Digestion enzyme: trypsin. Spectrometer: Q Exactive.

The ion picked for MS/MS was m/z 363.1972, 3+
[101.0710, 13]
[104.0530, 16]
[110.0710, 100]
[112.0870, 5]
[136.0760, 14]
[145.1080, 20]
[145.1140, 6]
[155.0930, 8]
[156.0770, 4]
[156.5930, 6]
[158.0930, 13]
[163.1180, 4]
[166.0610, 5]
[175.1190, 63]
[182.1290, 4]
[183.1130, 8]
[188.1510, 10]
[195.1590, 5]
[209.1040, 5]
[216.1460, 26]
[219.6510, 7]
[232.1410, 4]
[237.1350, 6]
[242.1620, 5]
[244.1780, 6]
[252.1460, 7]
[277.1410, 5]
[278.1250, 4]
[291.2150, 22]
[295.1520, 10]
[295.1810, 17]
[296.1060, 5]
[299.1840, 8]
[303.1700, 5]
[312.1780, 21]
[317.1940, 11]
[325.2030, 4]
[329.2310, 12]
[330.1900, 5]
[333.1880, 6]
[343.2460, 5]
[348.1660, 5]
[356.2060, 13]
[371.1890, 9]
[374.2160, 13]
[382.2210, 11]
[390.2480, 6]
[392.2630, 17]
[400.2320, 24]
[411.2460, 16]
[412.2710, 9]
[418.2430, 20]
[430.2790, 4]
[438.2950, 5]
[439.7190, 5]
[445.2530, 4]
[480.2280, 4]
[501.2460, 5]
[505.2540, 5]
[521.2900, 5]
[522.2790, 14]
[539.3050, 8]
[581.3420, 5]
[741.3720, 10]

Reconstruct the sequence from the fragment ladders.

Neutral precursor mass: 1086.570 Da, from m/z 363.1972 at charge 3+.

Reading the y ions from the C-terminus, with water plus a proton (19.018) as the start:
y1 175.1190: +156.1012 = R
y2 312.1780: +137.0590 = H
y3 411.2460: +99.0680 = V
y4 539.3050: +128.0590 = Q
The gap from the last y ion to the whole peptide (MH+) is 548.27, which corresponds to an unread stretch

b series | from N-terminus | start H+ (1.007):
b1 216.1460: +215.1387 = A with the terminal +144.10
b2 317.1940: +101.0480 = T
b3 418.2430: +101.0490 = T

From b 418.2430, y 539.3050 and the neutral mass: 131.04 = M

This spectrum was matched to [+144.1021]-ATTMQVHR, which has a computed mass of 1086.573 Da.

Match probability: 0.99
Ion assignments:
  175.1190 y1+
  312.1780 y2+
  156.5930 y2++
  411.2460 y3+
  539.3050 y4+
  216.1460 b1+
  317.1940 b2+
  418.2430 b3+
  158.0930 y1-NH3+
  295.1520 y2-NH3+
  522.2790 y4-NH3+
  299.1840 b2-H2O+
  400.2320 b3-H2O+
  188.1510 a1+
  390.2480 a3+
  237.1350 int(VH)
  101.0710 Imm-Q
  104.0530 Imm-M
  110.0710 Imm-H
  112.0870 Imm-R-NH3
  145.1080 intact tag